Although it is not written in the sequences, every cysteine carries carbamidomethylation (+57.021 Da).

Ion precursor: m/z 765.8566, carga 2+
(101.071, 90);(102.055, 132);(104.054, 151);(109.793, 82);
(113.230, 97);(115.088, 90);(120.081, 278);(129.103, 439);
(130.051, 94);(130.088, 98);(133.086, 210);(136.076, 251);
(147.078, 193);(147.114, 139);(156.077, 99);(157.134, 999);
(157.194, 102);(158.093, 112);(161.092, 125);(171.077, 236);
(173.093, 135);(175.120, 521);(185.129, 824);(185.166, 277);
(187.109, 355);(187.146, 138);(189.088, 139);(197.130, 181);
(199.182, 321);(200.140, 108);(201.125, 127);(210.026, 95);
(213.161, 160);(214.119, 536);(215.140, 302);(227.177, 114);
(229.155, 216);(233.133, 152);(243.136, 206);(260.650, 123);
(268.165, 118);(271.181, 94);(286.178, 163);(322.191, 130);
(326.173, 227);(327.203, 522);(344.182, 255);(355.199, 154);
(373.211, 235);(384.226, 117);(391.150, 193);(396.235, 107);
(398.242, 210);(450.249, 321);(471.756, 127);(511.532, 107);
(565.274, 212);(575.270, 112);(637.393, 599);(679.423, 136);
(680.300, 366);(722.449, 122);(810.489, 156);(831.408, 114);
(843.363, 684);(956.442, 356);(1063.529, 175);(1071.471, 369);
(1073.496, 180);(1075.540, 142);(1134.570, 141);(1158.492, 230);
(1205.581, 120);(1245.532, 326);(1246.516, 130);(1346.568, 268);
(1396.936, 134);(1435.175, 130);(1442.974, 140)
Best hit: AITSSDLYDDQFR
Confidence in the match: almost certain, 99%
Competing matches: n/a
Molecular formula: C66H99N17O25 | Theoretical neutral mass: 1529.6998 Da | Mass error: -0.8 ppm | Explained intensity: 48% | Backbone bonds with an ion: 11 of 12
Annotated peaks: 101.07 -> immonium Q, 120.08 -> immonium F, 136.08 -> immonium Y, 157.13 -> a_2, 158.09 -> y_1-NH3, 161.09 -> internal TS-CO, 171.08 -> internal TS-H2O, 175.12 -> y_1, 185.13 -> b_2, 187.15 -> internal IT-CO, 189.09 -> internal TS, 197.13 -> internal IT-H2O, 215.14 -> internal IT, 268.17 -> b_3-H2O, 286.18 -> b_3, 322.19 -> y_2, 355.20 -> b_4-H2O, 373.21 -> b_4, 391.15 -> internal TSSD, 450.25 -> y_3, 565.27 -> y_4, 575.27 -> b_6, 680.30 -> y_5, 843.36 -> y_6, 956.44 -> y_7, 1071.47 -> y_8, 1158.49 -> y_9, 1245.53 -> y_10, 1346.57 -> y_11

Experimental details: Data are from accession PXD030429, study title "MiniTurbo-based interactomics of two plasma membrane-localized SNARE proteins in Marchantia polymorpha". The sample was sourced from Marchantia polymorpha. The proteins had been digested by trypsin. These are HCD spectra acquired on Q Exactive.